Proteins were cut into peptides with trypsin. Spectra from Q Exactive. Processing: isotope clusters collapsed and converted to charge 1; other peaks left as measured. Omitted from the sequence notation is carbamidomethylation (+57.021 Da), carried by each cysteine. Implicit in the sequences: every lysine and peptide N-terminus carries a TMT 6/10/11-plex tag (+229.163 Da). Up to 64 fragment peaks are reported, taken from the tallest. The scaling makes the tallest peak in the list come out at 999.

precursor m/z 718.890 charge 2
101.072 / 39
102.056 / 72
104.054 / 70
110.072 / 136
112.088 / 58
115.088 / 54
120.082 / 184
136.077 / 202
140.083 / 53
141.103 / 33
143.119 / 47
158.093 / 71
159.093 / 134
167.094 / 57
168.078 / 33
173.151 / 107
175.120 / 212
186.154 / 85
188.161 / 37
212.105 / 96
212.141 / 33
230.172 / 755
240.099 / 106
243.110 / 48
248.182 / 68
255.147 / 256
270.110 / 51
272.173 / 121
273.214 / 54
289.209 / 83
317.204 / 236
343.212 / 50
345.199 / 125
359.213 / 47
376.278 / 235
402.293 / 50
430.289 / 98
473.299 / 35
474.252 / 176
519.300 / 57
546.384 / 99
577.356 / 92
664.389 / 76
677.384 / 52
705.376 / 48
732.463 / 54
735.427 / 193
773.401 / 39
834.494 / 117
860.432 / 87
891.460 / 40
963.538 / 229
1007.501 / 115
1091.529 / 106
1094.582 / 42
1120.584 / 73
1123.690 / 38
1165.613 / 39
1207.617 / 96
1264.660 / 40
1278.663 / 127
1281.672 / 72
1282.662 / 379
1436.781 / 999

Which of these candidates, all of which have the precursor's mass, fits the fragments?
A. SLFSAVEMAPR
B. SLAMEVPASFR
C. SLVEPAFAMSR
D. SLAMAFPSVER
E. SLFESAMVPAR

Candidate A: SLFSAVEMAPR.

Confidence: near certain, 99%
Peaks accounted for: 102.056 [imm(E)] | 104.054 [imm(M)] | 112.088 [imm(R-NH3)] | 120.082 [imm(F)] | 158.093 [y1-NH3] | 175.120 [y1] | 230.172 [tag ion] | 255.147 [y2-NH3] | 272.173 [y2] | 289.209 [a1] | 317.204 [b1] | 343.212 [y3] | 402.293 [a2] | 430.289 [b2] | 474.252 [y4] | 577.356 [b3] | 664.389 [b4] | 735.427 [b5] | 773.401 [y7] | 834.494 [b6] | 860.432 [y8] | 963.538 [b7] | 1007.501 [y9] | 1094.582 [b8] | 1120.584 [y10] | 1165.613 [b9] | 1436.781 [parent]